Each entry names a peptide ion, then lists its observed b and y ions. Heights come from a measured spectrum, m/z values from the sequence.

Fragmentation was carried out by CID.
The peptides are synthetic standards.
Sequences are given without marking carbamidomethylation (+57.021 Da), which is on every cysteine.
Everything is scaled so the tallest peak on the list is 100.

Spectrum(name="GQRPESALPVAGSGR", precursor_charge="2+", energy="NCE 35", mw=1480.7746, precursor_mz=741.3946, MZ=[232.140, 319.172, 322.180, 342.188, 363.680, 376.194, 414.240, 420.222, 439.241, 447.231, 468.749, 518.283, 522.278, 546.299, 568.284, 570.804, 582.312, 643.352, 648.855, 654.339, 655.316, 712.884, 726.353, 756.436, 827.473, 839.437, 914.505, 936.490, 1035.558, 1043.548, 1106.595, 1140.601, 1163.617, 1250.649, 1307.670], height=[1, 1, 1, 23, 1, 3, 1, 1, 2, 5, 1, 1, 1, 2, 22, 2, 1, 34, 10, 1, 2, 7, 12, 9, 8, 31, 39, 1, 13, 2, 14, 100, 5, 2, 7], assignment=["y2", "y3", "y7^2", "b3", "b7^2", "y4", "y9^2", "b8^2", "b4", "y5", "b9^2", "b10^2", "y11^2", "y6", "b5", "y12^2", "b12^2", "y7", "y13^2", "b14^2", "b6", "y14^2", "b7", "y8", "y9", "b8", "y10", "b9", "b10", "y11", "b11", "y12", "b12", "b13", "b14"])

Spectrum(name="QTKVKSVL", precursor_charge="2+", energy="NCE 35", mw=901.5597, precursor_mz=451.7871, MZ=[132.102, 229.142, 230.114, 231.170, 273.186, 293.190, 318.202, 337.234, 358.208, 387.758, 446.297, 457.277, 545.366, 585.372, 672.404, 673.461, 771.472, 774.508], height=[22, 15, 39, 48, 1, 6, 23, 39, 9, 40, 43, 43, 72, 36, 13, 100, 30, 7], assignment=["y1", "b4^2", "b2", "y2", "y5^2", "b5^2", "y3", "y6^2", "b3", "y7^2", "y4", "b4", "y5", "b5", "b6", "y6", "b7", "y7"])

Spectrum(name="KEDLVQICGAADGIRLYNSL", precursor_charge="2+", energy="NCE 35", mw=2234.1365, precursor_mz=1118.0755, MZ=[373.172, 486.256, 496.240, 561.301, 585.324, 593.300, 609.324, 625.330, 679.324, 705.346, 713.383, 765.425, 813.917, 825.917, 826.467, 870.459, 875.451, 878.509, 935.531, 951.991, 986.498, 989.507, 1009.012, 1043.519, 1050.558, 1052.528, 1054.028, 1121.595, 1185.593, 1192.632, 1249.654, 1300.620, 1357.642, 1409.684, 1470.726, 1522.768, 1626.827, 1650.827, 1739.911, 1749.895, 1862.979, 1902.974, 1978.006], height=[4, 3, 1, 1, 9, 1, 1, 1, 1, 1, 7, 21, 3, 2, 16, 4, 2, 4, 100, 12, 17, 1, 12, 60, 18, 52, 8, 4, 8, 6, 27, 57, 1, 52, 9, 24, 2, 29, 1, 7, 8, 1, 4], assignment=["b3", "b4", "y4", "y10^2", "b5", "b11^2", "y5", "y12^2", "b13^2", "y13^2", "b6", "y6", "b15^2", "y15^2", "b7", "b16^2", "y16^2", "y7", "y8", "b17^2", "b8", "y18^2", "b18^2", "b9", "y9", "b19^2", "y19^2", "y10", "b11", "y11", "y12", "b12", "b13", "y13", "b14", "y14", "b15", "y15", "b16", "y16", "y17", "b17", "y18"])

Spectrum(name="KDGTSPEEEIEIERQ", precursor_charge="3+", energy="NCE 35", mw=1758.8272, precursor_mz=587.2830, MZ=[244.129, 245.119, 273.156, 301.151, 303.178, 337.677, 358.167, 394.219, 402.198, 422.688, 432.220, 458.740, 487.209, 489.230, 523.262, 543.751, 545.304, 608.272, 636.309, 664.814, 674.347, 679.825, 715.326, 729.336, 730.349, 758.860, 787.431, 807.386, 816.373, 844.368, 916.473, 973.411, 1045.516, 1086.495, 1174.559, 1215.538], height=[1, 1, 2, 1, 8, 2, 1, 6, 2, 1, 19, 1, 6, 5, 1, 22, 24, 9, 3, 17, 30, 1, 3, 12, 1, 1, 4, 100, 2, 2, 1, 9, 1, 3, 1, 2], assignment=["b2", "b5^2", "y4^2", "b3", "y2", "y5^2", "b7^2", "y6^2", "b4", "b8^2", "y3", "y7^2", "b9^2", "b5", "y8^2", "b10^2", "y4", "b11^2", "y10^2", "b12^2", "y5", "y11^2", "b7", "b13^2", "y12^2", "y13^2", "y6", "b14^2", "y14^2", "b8", "y7", "b9", "y8", "b10", "y9", "b11"])

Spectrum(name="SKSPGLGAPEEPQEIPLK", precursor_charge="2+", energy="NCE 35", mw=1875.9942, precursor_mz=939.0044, MZ=[303.166, 357.250, 400.219, 457.241, 470.334, 527.264, 570.325, 590.316, 599.376, 627.346, 654.346, 698.383, 704.341, 727.435, 739.398, 760.883, 787.925, 795.436, 809.410, 824.488, 831.441, 865.952, 895.488, 924.479, 953.530, 1053.521, 1082.573, 1150.574, 1179.626, 1250.663, 1278.632, 1307.684, 1407.675, 1420.768, 1477.790, 1520.759, 1574.842, 1617.812, 1661.875, 1730.896], height=[1, 43, 1, 2, 14, 1, 4, 3, 2, 6, 2, 27, 3, 1, 3, 4, 52, 5, 6, 32, 46, 8, 12, 8, 6, 17, 3, 1, 100, 15, 2, 31, 18, 4, 3, 60, 9, 1, 3, 1], assignment=["b3", "y3", "b4", "b5", "y4", "b11^2", "b6", "y10^2", "y5", "b7", "y12^2", "b8", "b14^2", "y6", "y14^2", "b15^2", "y15^2", "b9", "b16^2", "y7", "y16^2", "b17^2", "y17^2", "b10", "y8", "b11", "y9", "b12", "y10", "y11", "b13", "y12", "b14", "y13", "y14", "b15", "y15", "b16", "y16", "b17"])

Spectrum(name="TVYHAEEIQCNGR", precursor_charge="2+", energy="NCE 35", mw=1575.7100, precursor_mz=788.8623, MZ=[232.140, 346.183, 351.166, 364.187, 438.703, 472.230, 501.246, 506.214, 538.743, 572.283, 607.273, 616.274, 634.273, 673.296, 688.804, 701.325, 738.338, 747.357, 830.368, 876.399, 943.452, 1005.442, 1071.510, 1076.479, 1213.538, 1231.541, 1345.584, 1376.601, 1402.606], height=[1, 4, 1, 1, 1, 1, 19, 21, 1, 23, 78, 3, 34, 1, 78, 20, 5, 28, 19, 35, 22, 69, 14, 100, 20, 3, 4, 10, 1], assignment=["y2", "y3", "b6^2", "b3", "y7^2", "b8^2", "b4", "y4", "y9^2", "b5", "y10^2", "b10^2", "y5", "b11^2", "y11^2", "b6", "y12^2", "y6", "b7", "y7", "b8", "y8", "b9", "y9", "y10", "b10", "b11", "y11", "b12"])

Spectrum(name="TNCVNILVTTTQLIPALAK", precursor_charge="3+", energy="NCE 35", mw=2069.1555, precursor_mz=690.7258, MZ=[216.098, 218.150, 250.166, 306.708, 331.234, 363.250, 376.129, 427.279, 475.197, 499.324, 528.327, 578.850, 589.240, 612.408, 628.385, 684.927, 702.324, 725.492, 741.469, 798.490, 815.408, 848.024, 853.551, 914.476, 928.040, 954.598, 1015.524, 1055.646, 1116.572, 1156.694, 1217.620, 1255.762, 1345.678, 1458.762, 1571.846], height=[1, 6, 1, 1, 3, 1, 3, 3, 7, 100, 7, 32, 16, 88, 9, 9, 17, 40, 4, 8, 11, 4, 37, 36, 16, 15, 5, 4, 1, 5, 1, 1, 2, 2, 5], assignment=["b2", "y2", "y5^2", "y6^2", "y3", "y7^2", "b3", "y8^2", "b4", "y5", "y10^2", "y11^2", "b5", "y6", "y12^2", "y13^2", "b6", "y7", "y14^2", "y15^2", "b7", "y16^2", "y8", "b8", "y17^2", "y9", "b9", "y10", "b10", "y11", "b11", "y12", "b12", "b13", "b14"])

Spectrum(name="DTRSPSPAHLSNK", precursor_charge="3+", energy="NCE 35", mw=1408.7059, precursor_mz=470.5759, MZ=[147.113, 187.095, 217.082, 231.140, 261.156, 279.138, 299.669, 322.654, 335.188, 348.188, 371.180, 373.183, 383.714, 406.698, 427.230, 460.215, 461.272, 475.228, 519.272, 531.770, 557.268, 575.286, 597.323, 598.331, 632.307, 644.300, 647.847, 669.368, 741.353, 766.421, 812.390, 853.453, 949.449, 950.505, 1149.565], height=[4, 1, 4, 1, 4, 7, 84, 19, 2, 33, 18, 3, 81, 16, 10, 18, 100, 17, 6, 28, 4, 17, 8, 56, 42, 65, 2, 20, 1, 30, 45, 2, 1, 1, 1], assignment=["y1", "b3^2", "b2", "y4^2", "y2", "b5^2", "y5^2", "b6^2", "y6^2", "y3", "b7^2", "b3", "y7^2", "b8^2", "y8^2", "b4", "y4", "b9^2", "y10^2", "b10^2", "b5", "b11^2", "y11^2", "y5", "b12^2", "b6", "y12^2", "y6", "b7", "y7", "b8", "y8", "b9", "y9", "b11"])

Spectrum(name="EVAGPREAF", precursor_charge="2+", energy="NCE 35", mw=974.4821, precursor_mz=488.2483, MZ=[166.086, 229.118, 237.123, 300.155, 310.164, 338.674, 357.177, 366.166, 370.190, 374.193, 405.709, 423.727, 454.230, 522.267, 610.331, 619.320, 676.341, 739.373, 747.378, 810.410, 846.447], height=[30, 12, 8, 5, 5, 41, 3, 4, 1, 100, 7, 1, 3, 2, 1, 33, 41, 2, 45, 11, 1], assignment=["y1", "b2", "y2", "b3", "y5^2", "y6^2", "b4", "y3", "b7^2", "y7^2", "b8^2", "y8^2", "b5", "y4", "b6", "y5", "y6", "b7", "y7", "b8", "y8"])

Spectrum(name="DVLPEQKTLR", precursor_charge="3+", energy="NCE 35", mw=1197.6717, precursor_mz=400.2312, MZ=[175.119, 195.129, 215.103, 259.176, 288.203, 323.206, 328.187, 387.727, 389.251, 405.721, 425.239, 436.253, 456.245, 492.795, 512.787, 517.346, 542.330, 554.282, 645.404, 682.341, 774.447, 810.436], height=[1, 1, 12, 1, 1, 1, 3, 1, 1, 1, 1, 27, 1, 100, 1, 1, 1, 1, 1, 1, 1, 1], assignment=["y1", "y3^2", "b2", "y4^2", "y2", "y5^2", "b3", "y6^2", "y3", "b7^2", "b4", "y7^2", "b8^2", "y8^2", "b9^2", "y4", "y9^2", "b5", "y5", "b6", "y6", "b7"])